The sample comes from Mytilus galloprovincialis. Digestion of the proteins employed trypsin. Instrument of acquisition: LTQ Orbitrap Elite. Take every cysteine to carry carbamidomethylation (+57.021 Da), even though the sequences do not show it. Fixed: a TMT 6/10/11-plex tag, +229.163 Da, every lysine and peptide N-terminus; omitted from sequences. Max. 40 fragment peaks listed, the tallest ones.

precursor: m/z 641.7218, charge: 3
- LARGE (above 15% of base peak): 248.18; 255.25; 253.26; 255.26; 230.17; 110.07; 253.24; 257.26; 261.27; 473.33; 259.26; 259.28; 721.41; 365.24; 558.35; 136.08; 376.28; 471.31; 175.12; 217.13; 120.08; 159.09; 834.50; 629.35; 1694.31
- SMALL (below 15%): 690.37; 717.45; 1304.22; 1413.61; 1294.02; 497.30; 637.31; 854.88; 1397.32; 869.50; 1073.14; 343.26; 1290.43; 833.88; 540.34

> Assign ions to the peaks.
y1 376.28
y2 473.33
y4 717.45
b3 558.35
b4 721.41
b5 834.50
b3-H2O 540.34
F immonium 120.08
Y immonium 136.08
tag ion 230.17

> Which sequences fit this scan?
VQTYLASTIPFPK
Confidence: 99%
Alternative assignments: none close

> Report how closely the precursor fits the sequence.
The calculated m/z comes out at 641.7167, for an error of +7.9 ppm.

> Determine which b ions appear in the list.
b3, b4 and b5.